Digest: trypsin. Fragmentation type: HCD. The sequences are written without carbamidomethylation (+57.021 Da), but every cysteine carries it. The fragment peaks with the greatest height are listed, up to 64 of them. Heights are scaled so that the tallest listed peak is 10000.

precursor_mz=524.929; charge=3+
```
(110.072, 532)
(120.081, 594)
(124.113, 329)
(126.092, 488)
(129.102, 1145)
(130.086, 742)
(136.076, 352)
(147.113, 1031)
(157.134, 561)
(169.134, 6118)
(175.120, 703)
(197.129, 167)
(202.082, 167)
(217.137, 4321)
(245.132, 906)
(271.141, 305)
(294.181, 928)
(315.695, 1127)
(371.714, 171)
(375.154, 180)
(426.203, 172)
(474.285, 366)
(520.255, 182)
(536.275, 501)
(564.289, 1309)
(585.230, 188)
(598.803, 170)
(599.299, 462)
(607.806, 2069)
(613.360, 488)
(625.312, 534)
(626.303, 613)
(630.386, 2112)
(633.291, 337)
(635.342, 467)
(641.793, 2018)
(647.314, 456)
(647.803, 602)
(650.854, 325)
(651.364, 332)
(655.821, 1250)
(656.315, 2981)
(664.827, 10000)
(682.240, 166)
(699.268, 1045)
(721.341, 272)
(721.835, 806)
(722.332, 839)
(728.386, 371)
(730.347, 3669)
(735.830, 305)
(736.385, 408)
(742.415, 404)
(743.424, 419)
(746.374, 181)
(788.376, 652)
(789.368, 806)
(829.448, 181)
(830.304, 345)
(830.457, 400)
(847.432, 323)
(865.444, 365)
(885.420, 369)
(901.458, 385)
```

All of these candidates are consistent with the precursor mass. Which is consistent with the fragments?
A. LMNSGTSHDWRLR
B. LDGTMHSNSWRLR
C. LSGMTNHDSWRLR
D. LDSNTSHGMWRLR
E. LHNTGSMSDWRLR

Select A (LMNSGTSHDWRLR). b and y ions matched in the spectrum: 8 for A, 4 for B, 4 for C, 4 for D and 4 for E.

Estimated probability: 99%
Explained peaks:
175.120	y1
630.386	y4
315.695	y4²⁺
564.289	y9²⁺
607.806	y10²⁺
664.827	y11²⁺
730.347	y12²⁺
245.132	b2
613.360	y4-NH3
728.386	y5-NH3
865.444	y6-NH3
598.803	y10-H2O²⁺
655.821	y11-H2O²⁺
656.315	y11-NH3²⁺
721.341	y12-H2O²⁺
721.835	y12-NH3²⁺
217.137	a2
202.082	internal NS
110.072	imm H
722.332	y12-NH3²⁺ M+1